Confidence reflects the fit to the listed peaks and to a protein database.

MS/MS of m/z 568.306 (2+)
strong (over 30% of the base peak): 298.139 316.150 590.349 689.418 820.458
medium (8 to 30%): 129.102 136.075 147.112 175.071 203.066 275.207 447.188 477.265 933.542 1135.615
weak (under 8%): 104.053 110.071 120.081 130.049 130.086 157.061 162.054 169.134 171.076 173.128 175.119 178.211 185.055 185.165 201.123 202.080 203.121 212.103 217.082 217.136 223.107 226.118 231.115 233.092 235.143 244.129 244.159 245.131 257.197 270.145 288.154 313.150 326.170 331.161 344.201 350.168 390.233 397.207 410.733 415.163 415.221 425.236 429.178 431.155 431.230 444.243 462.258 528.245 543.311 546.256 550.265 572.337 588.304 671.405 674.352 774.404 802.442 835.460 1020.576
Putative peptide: DSIMVLSDKK (firm)
PTMs: none | Theoretical neutral mass: 1134.5955 Da | Explained intensity: 84% | Measured neutral mass: 1134.597 Da | Order not shown by the fragments: none
Peaks accounted for:
- 104.053: immonium M
- 129.102: y1-H2O
- 130.086: y1-NH3
- 147.112: y1
- 173.128: internal SI-CO
- 175.071: a2
- 185.055: b2-H2O
- 201.123: internal SI
- 203.066: b2
- 203.121: internal MV-CO
- 217.136: internal IM-CO
- 231.115: internal MV
- 244.129: internal DK
- 245.131: internal IM
- 257.197: y2-H2O
- 275.207: y2
- 288.154: a3
- 298.139: b3-H2O
- 313.150: internal SDK-H2O
- 316.150: b3
- 331.161: internal SDK
- 344.201: internal IMV
- 390.233: y3
- 410.733: y7²⁺
- 415.221: internal VLSD
- 429.178: b4-H2O
- 431.230: internal SIMV
- 444.243: internal LSDK
- 447.188: b4
- 477.265: y4
- 528.245: b5-H2O
- 546.256: b5
- 572.337: y5-H2O
- 590.349: y5
- 671.405: y6-H2O
- 689.418: y6
- 802.442: y7-H2O
- 820.458: y7
- 933.542: y8
- 1020.576: y9

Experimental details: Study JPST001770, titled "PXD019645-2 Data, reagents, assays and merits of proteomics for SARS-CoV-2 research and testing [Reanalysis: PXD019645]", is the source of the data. Digestion was done with trypsin. For these measurements the instrument was Orbitrap Fusion Lumos.